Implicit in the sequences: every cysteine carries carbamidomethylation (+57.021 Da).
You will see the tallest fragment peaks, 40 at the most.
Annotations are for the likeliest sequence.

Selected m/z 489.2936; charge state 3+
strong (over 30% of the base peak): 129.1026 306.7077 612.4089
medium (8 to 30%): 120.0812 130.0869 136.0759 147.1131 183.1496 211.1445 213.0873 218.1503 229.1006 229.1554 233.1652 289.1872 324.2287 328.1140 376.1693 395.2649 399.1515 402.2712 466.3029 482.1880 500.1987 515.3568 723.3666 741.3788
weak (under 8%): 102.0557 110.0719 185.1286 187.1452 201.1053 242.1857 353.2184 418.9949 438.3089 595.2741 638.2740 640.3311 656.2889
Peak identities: 147.1131 = y1 +K, 218.1503 = y2 +A, 289.1872 = y3 +A, 402.2712 = y4 +L, 515.3568 = y5 +L, 612.4089 = y6 +P, 306.7077 = y6++, 242.1857 = b2 +LK, 640.3311 = b6, 741.3788 = b7 +T, 129.1026 = y1-H2O, 130.0869 = y1-NH3, 723.3666 = b7-H2O, 183.1496 = internal IP-CO, 185.1286 = internal LA, 211.1445 = internal IP, 213.0873 = internal PD, 324.2287 = internal IPL, 328.1140 = internal PDD, 395.2649 = internal PLLA, 399.1515 = internal PDDA, 466.3029 = internal PLLAA, 500.1987 = internal PDDAT
Top candidate: LKPDDATIPLLAAK [high, 99%]
Formula: C67H116N16O20; Calculated mass: 1464.8552 Da; Precursor error: +2.6 ppm; Cleavages seen: 9 of 13; Protein's organism: Homo sapiens; Neutral mass: 1464.859 Da; Order not shown by the fragments: L1-K2, P3-A6

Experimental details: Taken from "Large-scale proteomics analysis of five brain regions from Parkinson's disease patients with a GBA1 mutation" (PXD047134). This sample is of Homo sapiens origin. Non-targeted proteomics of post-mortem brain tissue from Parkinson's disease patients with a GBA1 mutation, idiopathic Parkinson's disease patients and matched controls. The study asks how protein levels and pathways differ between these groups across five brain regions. Sample details: material: brain tissue; clinical group: idiopathic Parkinson's disease. The digesting enzyme was trypsin. Spectra from Q Exactive HF, fragmentation method HCD.